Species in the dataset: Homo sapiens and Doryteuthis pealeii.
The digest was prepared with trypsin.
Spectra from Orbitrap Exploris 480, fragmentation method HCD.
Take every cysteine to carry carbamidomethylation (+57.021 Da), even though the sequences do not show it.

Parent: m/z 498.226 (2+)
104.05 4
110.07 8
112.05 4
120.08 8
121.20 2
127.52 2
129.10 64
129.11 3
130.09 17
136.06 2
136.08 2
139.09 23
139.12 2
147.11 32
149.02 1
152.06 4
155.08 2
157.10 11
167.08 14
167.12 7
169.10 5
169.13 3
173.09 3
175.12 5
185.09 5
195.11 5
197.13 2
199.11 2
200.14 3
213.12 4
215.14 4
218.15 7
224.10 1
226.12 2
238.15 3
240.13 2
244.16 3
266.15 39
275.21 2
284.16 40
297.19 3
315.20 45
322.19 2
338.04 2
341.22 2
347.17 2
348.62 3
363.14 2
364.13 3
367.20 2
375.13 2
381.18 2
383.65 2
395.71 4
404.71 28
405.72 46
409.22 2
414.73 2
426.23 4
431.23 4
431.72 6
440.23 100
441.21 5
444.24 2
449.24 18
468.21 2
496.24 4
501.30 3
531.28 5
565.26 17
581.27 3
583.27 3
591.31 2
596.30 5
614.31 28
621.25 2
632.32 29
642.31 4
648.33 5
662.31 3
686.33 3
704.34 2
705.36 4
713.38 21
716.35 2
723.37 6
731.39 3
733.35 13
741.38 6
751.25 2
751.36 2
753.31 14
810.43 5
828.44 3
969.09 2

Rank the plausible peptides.
S(+79.97)PVTSEPAK (secure)

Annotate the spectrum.
y_1-H2O (129.10) | y_8-H2O²⁺ (405.72) | y_3 (315.20) | b_3-H3PO4 (266.15) | y_1 (147.11) | y_6 (632.32) | y_6-H2O (614.31) | y_7-H2O (713.38) | parent-H3PO4²⁺ (449.24) | y_1-NH3 (130.09) | b_2-H3PO4 (167.08) | y_2 (218.15) | y_8-H2O (810.43) | y_5 (531.28) | y_4-H2O (426.23) | y_7 (731.39) | y_3-H2O (297.19) | y_8 (828.44) | b_6-H3PO4 (583.27) | y_2-H2O (200.14) | b_3 (364.13) | y_8²⁺ (414.73) | b_4-H3PO4 (367.20) | b_8-H3PO4 (751.36) | y_4 (444.24)

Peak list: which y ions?
y1, y2, y3, y4, y5, y6, y7 and y8.

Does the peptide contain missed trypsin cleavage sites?
Missed sites: 0.